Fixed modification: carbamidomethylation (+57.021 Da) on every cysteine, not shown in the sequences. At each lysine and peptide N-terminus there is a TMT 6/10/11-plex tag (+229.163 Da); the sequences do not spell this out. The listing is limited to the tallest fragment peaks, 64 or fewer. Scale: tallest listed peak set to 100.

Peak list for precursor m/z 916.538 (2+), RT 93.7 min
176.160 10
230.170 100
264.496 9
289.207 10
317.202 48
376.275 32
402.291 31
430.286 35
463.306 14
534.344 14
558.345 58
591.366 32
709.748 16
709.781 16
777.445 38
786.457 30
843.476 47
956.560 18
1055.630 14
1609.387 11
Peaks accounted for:
ion	m/z
tag ion	230.170
b3	558.345
b1	317.202
b6	843.476
y5	777.445
b2	430.286
y1	376.275
y4	591.366
a2	402.291
b5	786.457
b7	956.560
b8	1055.630
y2	463.306
y3	534.344
a1	289.207
Proposed peptides:
- SIQLDGLVWGASK 0.99
Chemical formula: C78[13C]8H140N18[15N]2O23 | Share of listed intensity explained: 89% | Bond coverage: 11 of 12 | Source protein: Elongation factor 1-delta (Eef1d, P57776) | Neutral mass: 1831.061 Da | Stretches of unproven order: L4-D5

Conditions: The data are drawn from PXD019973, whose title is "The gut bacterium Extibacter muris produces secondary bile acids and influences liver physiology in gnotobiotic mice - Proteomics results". The sample was obtained from Mus musculus. Experimental condition: material: liver. The sample was digested using trypsin. Instrument of acquisition: Q Exactive HF.